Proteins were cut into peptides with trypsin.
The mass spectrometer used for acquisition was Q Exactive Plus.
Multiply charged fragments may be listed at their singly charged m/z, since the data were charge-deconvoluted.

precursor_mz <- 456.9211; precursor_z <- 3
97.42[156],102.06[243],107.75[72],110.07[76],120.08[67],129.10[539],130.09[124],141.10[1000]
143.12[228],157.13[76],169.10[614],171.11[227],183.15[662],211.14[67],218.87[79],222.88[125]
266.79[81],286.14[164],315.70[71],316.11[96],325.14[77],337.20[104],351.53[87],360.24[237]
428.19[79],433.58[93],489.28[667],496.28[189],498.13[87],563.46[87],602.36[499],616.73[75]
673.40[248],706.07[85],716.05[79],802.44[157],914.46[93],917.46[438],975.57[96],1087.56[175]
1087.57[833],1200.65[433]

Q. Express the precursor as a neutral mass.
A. 1367.741 Da, obtained as 3 × (m/z − 1.00728).

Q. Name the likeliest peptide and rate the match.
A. APLGLDEAIERGK
Reliability: 99%
Alternatives: none close

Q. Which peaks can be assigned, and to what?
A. y3 +RGK at 360.24; y4 +E at 489.28; y5 +I at 602.36; y6 +A at 673.40; y6^2 at 337.20; y7 +E at 802.44; y8 +D at 917.46; y10 +GL at 1087.57; y11 +L at 1200.65; b2 +AP at 169.10; y1-18 at 129.10; y1-17 at 130.09; a2 at 141.10; int LG-28 at 143.12; int LG at 171.11; int PL-28 at 183.15; int PL at 211.14; int GLD at 286.14; int DEA at 316.11; int PLGLD at 496.28; Imm-E at 102.06

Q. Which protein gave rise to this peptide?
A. Putative isocitrate lyase /carboxyphosphonoenolpyruvate phosphonomutase (NVIE_004460, A0A060HM36), residues 166 to 178.

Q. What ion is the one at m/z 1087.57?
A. m/z: 1087.57 | Ion: y10 | Description: the last 10 residues (GLDEAIERGK), charge 1+

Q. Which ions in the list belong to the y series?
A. y3, y4, y5, y6, y7, y8, y10 and y11.

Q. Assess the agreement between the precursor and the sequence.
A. The calculated m/z equals 456.9209; accordingly, the error equals +0.4 ppm.